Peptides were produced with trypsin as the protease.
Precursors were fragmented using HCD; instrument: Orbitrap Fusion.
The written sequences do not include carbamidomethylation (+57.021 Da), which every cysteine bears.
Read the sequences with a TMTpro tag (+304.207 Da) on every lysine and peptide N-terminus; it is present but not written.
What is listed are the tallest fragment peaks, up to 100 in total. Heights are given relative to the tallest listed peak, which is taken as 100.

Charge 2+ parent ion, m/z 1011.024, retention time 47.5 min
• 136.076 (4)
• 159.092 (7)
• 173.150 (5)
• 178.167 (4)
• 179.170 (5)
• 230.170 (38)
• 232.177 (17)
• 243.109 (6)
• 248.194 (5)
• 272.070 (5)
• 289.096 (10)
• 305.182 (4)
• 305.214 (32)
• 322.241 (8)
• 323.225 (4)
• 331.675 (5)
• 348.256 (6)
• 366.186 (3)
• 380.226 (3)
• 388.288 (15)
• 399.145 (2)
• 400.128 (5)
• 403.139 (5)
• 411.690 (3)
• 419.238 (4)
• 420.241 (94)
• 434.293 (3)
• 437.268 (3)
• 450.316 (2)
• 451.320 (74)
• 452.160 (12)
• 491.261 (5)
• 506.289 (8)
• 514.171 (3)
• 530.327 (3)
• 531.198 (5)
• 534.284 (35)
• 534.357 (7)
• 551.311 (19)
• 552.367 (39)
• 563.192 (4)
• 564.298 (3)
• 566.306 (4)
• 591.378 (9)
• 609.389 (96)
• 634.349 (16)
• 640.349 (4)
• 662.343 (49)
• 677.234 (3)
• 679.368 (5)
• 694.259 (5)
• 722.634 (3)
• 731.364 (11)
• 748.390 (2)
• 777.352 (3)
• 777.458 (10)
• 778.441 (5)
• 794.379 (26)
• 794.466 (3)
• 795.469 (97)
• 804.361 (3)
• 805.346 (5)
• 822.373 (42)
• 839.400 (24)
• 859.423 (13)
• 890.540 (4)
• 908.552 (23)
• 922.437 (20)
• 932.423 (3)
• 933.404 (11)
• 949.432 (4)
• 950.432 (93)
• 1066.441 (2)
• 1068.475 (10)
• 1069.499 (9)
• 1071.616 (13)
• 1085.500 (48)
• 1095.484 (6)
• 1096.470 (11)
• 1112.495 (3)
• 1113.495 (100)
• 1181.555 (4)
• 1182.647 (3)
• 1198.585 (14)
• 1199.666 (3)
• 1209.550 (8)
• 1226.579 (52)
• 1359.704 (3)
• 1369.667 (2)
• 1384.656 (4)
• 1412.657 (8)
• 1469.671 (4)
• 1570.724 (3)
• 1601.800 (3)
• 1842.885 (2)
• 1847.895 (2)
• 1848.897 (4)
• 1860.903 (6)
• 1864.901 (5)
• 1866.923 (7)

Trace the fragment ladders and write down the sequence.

Precursor neutral mass is 2020.033 Da (m/z 1011.024, charge state 2+).

With water plus a proton (19.018) as the starting point, the y ladder from the C-terminus reads:
y1 451.320: +432.302 = K(+304.21)
y2 552.367: +101.047 = T
y3 609.389: +57.022 = G
y4 795.469: +186.080 = W
y5 908.552: +113.083 = L/I
y6 1071.616: +163.064 = Y
y7 1199.666: +128.050 = Q
y8 1359.704: +160.038 = C(+57.02)
y10 1601.800: +242.096 = a gap that may be N + Q (this step gives no order)
The last y ion falls 419.24 short of MH+, which corresponds to D with the terminal +304.21

The b ladder begins at 1.007 (a proton) and is read from the N-terminus:
b1 420.241: +419.234 = D with the terminal +304.21
b2 534.284: +114.043 = N
b3 662.343: +128.059 = Q
b4 822.373: +160.030 = C(+57.02)
b5 950.432: +128.059 = Q
b6 1113.495: +163.063 = Y
b7 1226.579: +113.084 = L/I
b8 1412.657: +186.078 = W
b9 1469.671: +57.014 = G
b10 1570.724: +101.053 = T
What is left from the last b ion to MH+ less water: 432.31 = K(+304.21)

DNQCQYIWGTK, calculated mass 2020.033 Da, is the peptide that was matched. Caveat: nothing in these steps tells L from I.

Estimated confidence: 0.99
Matched peaks: 1113.495 (b6), 795.469 (y4), 609.389 (y3), 420.241 (b1), 950.432 (b5), 451.320 (y1), 1226.579 (b7), 662.343 (b3), 1085.500 (a6), 822.373 (b4), 552.367 (y2), 534.284 (b2), 305.214 (cleaved tag), 794.379 (a4), 908.552 (y5), 922.437 (a5), 634.349 (a3), 1198.585 (a7), 1071.616 (y6), 452.160 (int CQY), 933.404 (b5-17), 1096.470 (b6-17), 289.096 (int QC), 777.458 (y4-18), 591.378 (y3-18), 506.289 (a2), 1412.657 (b8), 1209.550 (b7-17), 534.357 (y2-18), 159.092 (immonium W), 243.109 (int NQ), 1095.484 (b6-18), 778.441 (y4-17), 403.139 (int NQC), 805.346 (b4-17), 531.198 (int NQCQ), 136.076 (immonium Y), 890.540 (y5-18), 1384.656 (a8), 1469.671 (b9), 804.361 (b4-18), 932.423 (b5-18), 1601.800 (y10), 1570.724 (b10), 1182.647 (y7-17), 1359.704 (y8), 1199.666 (y7), 434.293 (y1-17)